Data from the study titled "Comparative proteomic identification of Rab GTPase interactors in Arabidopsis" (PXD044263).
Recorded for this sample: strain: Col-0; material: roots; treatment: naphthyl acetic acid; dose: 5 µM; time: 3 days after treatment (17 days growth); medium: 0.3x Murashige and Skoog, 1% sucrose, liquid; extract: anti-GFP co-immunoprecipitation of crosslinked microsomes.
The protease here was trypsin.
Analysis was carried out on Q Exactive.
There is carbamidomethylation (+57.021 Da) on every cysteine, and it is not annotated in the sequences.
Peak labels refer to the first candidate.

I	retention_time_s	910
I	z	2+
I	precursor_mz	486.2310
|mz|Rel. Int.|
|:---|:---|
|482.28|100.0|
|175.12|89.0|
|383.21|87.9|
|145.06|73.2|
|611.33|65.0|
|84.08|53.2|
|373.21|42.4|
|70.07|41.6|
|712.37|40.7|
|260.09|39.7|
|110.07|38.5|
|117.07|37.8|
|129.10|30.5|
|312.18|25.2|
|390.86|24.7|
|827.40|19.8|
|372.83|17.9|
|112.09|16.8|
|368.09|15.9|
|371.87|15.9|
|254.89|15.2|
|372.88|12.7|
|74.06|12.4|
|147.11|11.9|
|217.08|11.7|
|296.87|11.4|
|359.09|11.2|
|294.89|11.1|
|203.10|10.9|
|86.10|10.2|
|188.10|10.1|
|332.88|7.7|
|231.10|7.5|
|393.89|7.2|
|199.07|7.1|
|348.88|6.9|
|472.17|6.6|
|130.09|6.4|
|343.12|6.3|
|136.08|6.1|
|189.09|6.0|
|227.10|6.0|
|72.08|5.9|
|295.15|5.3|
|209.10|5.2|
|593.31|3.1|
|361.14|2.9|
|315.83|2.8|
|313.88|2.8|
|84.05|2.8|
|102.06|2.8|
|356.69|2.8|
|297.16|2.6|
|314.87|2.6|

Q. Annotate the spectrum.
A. imm(V) 72.08, imm(T) 74.06, imm(E-H2O) 84.05, imm(E) 102.06, imm(H) 110.07, imm(R-NH3) 112.09, a2 117.07, b2 145.06, y1 175.12, internal-DT-CO 189.09, internal-DT-H2O 199.07, internal-TE-CO 203.10, internal-AH 209.10, internal-DT 217.08, internal-TE 231.10, b3 260.09, y2-NH3 295.15, y5-H2O^2 297.16, y2 312.18, b4-H2O 343.12, y6^2 356.69, b4 361.14, y3 383.21, b5-H2O 472.17, y4 482.28, y5-H2O 593.31, y5 611.33, y6 712.37, y7 827.40

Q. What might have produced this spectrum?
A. SGDTEVAHR
Confidence: 99%
Other possibilities: none in contention